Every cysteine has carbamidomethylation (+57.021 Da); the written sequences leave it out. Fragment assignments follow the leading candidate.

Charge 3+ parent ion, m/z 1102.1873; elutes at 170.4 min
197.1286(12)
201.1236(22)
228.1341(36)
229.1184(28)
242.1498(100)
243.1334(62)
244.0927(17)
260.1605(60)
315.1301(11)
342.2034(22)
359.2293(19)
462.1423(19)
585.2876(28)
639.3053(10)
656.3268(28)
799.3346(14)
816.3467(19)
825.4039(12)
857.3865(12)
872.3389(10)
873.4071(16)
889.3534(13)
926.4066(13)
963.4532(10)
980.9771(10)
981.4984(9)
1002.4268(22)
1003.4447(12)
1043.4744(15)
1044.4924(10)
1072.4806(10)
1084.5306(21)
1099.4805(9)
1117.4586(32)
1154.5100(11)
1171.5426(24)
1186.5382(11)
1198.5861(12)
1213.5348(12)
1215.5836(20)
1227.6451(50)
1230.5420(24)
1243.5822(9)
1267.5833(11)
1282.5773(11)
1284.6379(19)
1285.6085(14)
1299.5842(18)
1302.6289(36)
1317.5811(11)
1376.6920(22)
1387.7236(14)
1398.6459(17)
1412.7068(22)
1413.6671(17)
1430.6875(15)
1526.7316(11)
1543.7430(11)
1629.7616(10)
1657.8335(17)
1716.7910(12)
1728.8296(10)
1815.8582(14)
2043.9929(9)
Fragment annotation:
a2 201.1236
int. IN 228.1341
b2 229.1184
y2-18 242.1498
y2-17 243.1334
int. NE 244.0927
y2 260.1605
int. NEA 315.1301
b3 342.2034
y3 359.2293
int. CWD 462.1423
b5 585.2876
b6-17 639.3053
b6 656.3268
b7-17 799.3346
b7 816.3467
b8 1002.4268
b9 1117.4586
y11-17 1198.5861
b10-17 1213.5348
y11 1215.5836
b10 1230.5420
y12-18 1284.6379
y12-17 1285.6085
b11-18 1299.5842
y12 1302.6289
b11 1317.5811
y13-18 1412.7068
y13-17 1413.6671
y13 1430.6875
y14-17 1526.7316
y15 1657.8335
Leading candidate: DLINEACWDISSSGVNLQSMDSSHVSLVQL
Confidence in the match: near certain, 99%
Other possibilities: none in contention
Mods: only the fixed ones | Formula: C139H222N38O51S2 | Precursor mass error: +0.4 ppm | Bond coverage: 15 of 29 | Source protein: Proliferating cell nuclear antigen (PCNA, P12004) | Taxon: Homo sapiens | Measured neutral mass: 3303.540 Da

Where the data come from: The biological source of the sample is Homo sapiens. Conditions of this sample: run type: fraction series; material: cell lysate tryptic digest; method: 2D SCX-RP UHPLC-MS/MS, long gradients; fraction: SCX 20 mM salt step. Peptides were fragmented with HCD.